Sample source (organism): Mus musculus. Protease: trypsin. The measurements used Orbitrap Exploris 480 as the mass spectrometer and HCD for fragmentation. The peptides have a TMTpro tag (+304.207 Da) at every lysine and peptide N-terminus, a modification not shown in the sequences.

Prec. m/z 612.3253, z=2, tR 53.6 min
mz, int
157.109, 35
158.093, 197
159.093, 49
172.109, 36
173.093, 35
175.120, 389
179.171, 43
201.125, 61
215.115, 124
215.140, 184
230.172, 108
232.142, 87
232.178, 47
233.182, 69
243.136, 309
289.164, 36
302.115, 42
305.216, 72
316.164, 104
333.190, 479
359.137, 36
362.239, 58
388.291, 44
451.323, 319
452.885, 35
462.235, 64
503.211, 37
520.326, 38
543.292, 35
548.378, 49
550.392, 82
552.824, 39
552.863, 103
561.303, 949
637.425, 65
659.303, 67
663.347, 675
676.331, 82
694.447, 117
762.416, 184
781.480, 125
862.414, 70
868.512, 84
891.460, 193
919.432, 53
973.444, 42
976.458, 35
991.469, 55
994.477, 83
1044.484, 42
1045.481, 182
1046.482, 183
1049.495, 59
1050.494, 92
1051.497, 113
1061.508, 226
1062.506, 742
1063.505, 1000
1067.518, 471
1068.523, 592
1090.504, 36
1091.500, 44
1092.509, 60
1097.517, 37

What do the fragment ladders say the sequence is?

Given a precursor m/z of 612.3253 and a charge of 2+, the neutral mass equals 1222.636 Da.

y series, reading in from the C-terminus, initial value water plus a proton (19.018):
y1 175.120: +156.102 = R
y2 232.142: +57.022 = G
y3 333.190: +101.048 = T
y4 462.235: +129.045 = E
y5 561.303: +99.068 = V
y6 676.331: +115.028 = D
y7 862.414: +186.083 = W
Taking the last y ion from MH+ leaves 361.23 = G with the terminal +304.21

b series from the N-terminal end, starting value H+ (1.007):
b1 362.239: +361.232 = G with the terminal +304.21
b3 663.347: +301.108 = a gap consistent with D + W
b4 762.416: +99.069 = V
b5 891.460: +129.044 = E
Subtract the last b ion from the whole peptide (MH+, less water): 314.17 = a stretch of undetermined residues

Calculated mass 1222.627 Da; matched peptide GWDVETGR.

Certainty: confident, 99%
Peak labels: 157.109 -> y1-H2O+, 158.093 -> y1-NH3+, 159.093 -> imm. W, 175.120 -> y1+, 215.115 -> y2-NH3+, 232.142 -> y2+, 305.216 -> tag ion, 316.164 -> y3-NH3+, 333.190 -> y3+, 362.239 -> b1+, 462.235 -> y4+, 520.326 -> a2+, 543.292 -> y5-H2O+, 561.303 -> y5+, 659.303 -> y6-NH3+, 663.347 -> b3+, 676.331 -> y6+, 762.416 -> b4+, 862.414 -> y7+, 891.460 -> b5+